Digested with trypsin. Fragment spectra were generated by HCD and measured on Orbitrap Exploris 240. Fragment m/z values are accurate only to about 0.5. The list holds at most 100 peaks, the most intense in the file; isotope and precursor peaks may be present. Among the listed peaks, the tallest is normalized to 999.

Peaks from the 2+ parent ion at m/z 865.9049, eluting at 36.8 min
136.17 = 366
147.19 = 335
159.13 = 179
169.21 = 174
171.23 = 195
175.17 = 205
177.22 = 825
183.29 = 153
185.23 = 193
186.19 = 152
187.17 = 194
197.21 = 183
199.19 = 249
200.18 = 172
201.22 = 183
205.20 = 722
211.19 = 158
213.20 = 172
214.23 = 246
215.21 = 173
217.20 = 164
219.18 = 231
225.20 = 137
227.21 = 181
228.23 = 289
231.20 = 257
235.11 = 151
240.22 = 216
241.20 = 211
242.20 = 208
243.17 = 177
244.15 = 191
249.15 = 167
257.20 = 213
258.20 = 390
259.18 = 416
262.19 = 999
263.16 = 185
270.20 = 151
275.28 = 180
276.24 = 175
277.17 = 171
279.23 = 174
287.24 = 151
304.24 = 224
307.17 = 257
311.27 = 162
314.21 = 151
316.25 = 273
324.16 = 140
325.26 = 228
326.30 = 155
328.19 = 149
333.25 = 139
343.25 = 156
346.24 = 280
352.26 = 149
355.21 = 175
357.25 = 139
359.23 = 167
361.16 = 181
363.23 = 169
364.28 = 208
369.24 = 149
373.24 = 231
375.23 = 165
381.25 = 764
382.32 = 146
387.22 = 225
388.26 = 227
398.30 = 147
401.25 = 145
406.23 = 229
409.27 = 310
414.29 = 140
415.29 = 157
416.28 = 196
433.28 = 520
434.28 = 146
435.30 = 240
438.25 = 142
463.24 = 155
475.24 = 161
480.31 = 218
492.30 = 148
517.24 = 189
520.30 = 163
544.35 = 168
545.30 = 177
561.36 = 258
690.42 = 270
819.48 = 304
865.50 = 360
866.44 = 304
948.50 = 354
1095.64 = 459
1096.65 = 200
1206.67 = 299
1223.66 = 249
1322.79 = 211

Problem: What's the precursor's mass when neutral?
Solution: In daltons, 1729.795, from (m/z − 1.00728) × 2.

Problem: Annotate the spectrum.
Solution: 147.19 y1 | 177.22 a2 | 187.17 b2-H2O | 205.20 b2 | 244.15 b3-H2O | 257.20 y2-H2O | 258.20 y2-NH3 | 262.19 b3 | 275.28 y2 | 346.24 y3 | 381.25 a4 | 409.27 b4 | 415.29 y4-H2O | 416.28 y4-NH3 | 433.28 y4 | 434.28 y4 M+1 | 480.31 a5 | 544.35 y5-NH3 | 561.36 y5 | 690.42 y6 | 819.48 y7 | 948.50 y8 | 1095.64 y9 | 1096.65 y9 M+1 | 1223.66 y10 | 1322.79 y11

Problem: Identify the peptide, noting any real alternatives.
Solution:
1) GFGFVQFEEEQSAQK [99%]

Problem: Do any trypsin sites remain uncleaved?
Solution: It has none.